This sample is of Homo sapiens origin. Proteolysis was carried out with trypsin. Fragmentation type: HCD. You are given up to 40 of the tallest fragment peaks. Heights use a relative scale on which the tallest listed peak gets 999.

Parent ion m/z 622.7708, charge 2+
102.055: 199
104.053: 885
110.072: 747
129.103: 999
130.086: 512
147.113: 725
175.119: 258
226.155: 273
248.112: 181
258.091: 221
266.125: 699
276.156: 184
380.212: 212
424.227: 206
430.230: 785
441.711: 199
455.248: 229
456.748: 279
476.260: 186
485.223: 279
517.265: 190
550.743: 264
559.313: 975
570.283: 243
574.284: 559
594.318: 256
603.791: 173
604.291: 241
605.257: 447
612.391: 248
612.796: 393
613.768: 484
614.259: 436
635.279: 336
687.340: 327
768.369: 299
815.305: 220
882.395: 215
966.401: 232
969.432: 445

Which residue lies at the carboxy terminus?
K = lysine.

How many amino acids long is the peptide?
Residues: 13.

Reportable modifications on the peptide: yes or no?
No modifications to list.

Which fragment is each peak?
102.055 → Imm-E
104.053 → Imm-M
110.072 → Imm-H
129.103 → y1-H2O
130.086 → y1-NH3
147.113 → y1
258.091 → b3-H2O
276.156 → y2
430.230 → y4
441.711 → y9++
485.223 → y10++
517.265 → y5
550.743 → y11++
574.284 → y6
613.768 → precursor-H2O++
614.259 → precursor-NH3++
768.369 → y8
815.305 → b9
882.395 → y9
969.432 → y10

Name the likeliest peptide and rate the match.
1. GSMSNGHGSPGEK 99%

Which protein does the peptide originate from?
NGFI-A-binding protein 2 (NAB2, Q15742), residues 139 to 151.